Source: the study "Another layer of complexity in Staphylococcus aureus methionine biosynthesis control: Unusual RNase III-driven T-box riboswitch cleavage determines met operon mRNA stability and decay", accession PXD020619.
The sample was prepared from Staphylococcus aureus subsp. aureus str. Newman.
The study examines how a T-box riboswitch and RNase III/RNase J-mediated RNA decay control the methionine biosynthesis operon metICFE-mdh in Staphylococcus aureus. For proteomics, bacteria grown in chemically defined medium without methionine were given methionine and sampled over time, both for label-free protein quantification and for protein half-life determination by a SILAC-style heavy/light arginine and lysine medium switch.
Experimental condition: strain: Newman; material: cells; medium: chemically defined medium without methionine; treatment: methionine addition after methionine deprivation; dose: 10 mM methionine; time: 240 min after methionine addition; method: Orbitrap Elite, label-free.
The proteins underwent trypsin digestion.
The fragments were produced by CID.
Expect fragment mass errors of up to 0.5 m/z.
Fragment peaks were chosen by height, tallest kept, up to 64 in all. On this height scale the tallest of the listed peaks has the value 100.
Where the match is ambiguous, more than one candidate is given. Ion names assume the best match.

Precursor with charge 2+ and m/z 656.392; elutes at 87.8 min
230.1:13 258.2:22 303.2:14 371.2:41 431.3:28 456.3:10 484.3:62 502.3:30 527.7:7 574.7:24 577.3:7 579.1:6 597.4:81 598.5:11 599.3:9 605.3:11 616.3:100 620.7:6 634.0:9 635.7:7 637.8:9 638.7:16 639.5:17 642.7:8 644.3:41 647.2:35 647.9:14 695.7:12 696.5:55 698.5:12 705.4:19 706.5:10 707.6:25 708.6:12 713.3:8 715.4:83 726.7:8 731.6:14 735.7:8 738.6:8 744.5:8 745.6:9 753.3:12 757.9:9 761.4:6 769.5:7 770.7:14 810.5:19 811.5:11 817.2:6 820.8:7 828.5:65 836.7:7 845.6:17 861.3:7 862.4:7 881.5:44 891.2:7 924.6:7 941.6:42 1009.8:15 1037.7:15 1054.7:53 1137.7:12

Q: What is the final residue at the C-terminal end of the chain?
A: R, arginine.

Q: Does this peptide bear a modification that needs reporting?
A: Yes; carbamidomethylation on the N-terminus.

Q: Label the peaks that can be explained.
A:
m/z 303.2: y2
m/z 431.3: y3
m/z 502.3: y4
m/z 616.3: y5
m/z 715.4: y6
m/z 828.5: y7
m/z 941.6: y8
m/z 1054.7: y9
m/z 258.2: b2
m/z 371.2: b3
m/z 484.3: b4
m/z 597.4: b5
m/z 696.5: b6
m/z 810.5: b7
m/z 881.5: b8
m/z 1009.8: b9
m/z 1137.7: b10
m/z 924.6: y8-NH3
m/z 230.1: a2
m/z 456.3: a4
m/z 647.2: p-H2O^2+
m/z 598.5: b5 M+1

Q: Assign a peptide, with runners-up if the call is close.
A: [Carbamidomethyl]-TVLILVNAQQR
How sure: 90%

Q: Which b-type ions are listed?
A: b2, b3, b4, b5, b6, b7, b8, b9 and b10.

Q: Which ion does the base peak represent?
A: The ion y5 accounts for m/z 616.3: the last 5 residues (NAQQR), charge 1+.